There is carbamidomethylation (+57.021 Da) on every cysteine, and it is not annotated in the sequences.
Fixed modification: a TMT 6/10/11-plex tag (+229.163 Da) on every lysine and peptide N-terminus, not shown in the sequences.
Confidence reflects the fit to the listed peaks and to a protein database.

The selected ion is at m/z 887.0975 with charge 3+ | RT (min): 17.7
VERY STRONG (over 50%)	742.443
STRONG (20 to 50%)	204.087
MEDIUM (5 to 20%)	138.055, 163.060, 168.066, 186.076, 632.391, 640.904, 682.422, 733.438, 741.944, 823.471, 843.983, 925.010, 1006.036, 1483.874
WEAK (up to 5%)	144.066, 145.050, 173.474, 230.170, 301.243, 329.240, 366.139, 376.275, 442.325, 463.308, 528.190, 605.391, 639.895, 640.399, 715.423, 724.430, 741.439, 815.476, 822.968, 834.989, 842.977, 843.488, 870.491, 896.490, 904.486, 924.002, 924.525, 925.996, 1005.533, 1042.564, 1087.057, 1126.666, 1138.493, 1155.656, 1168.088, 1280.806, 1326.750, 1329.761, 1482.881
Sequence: VLYNVSK, glycosylated (about 1378 Da of glycan, composition uncertain), 90%
Peak annotations:
138.055 → oxonium HexNAc fragment
144.066 → oxonium HexNAc fragment
168.066 → oxonium HexNAc-2H2O
186.076 → oxonium HexNAc-H2O
204.087 → oxonium HexNAc
230.170 → intact tag
301.243 → a_1
329.240 → b_1
366.139 → oxonium HexHexNAc
376.275 → y_1
442.325 → b_2
463.308 → y_2
528.190 → oxonium Hex2HexNAc
605.391 → b_3
640.904 → Y0^2
742.443 → Y1^2
843.983 → Y2^2
925.010 → Y3^2
1006.036 → Y4^2
1087.057 → Y5^2
1280.806 → Y0
1483.874 → Y1

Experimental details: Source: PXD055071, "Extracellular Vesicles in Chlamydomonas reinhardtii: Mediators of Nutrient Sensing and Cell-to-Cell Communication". The sample analysed here came from Chlamydomonas reinhardtii. Conditions of this sample: material: extracellular vesicles from culture medium. Enzymatic digestion was performed using trypsin. The instrument in this experiment was Orbitrap Fusion; ions were fragmented by HCD.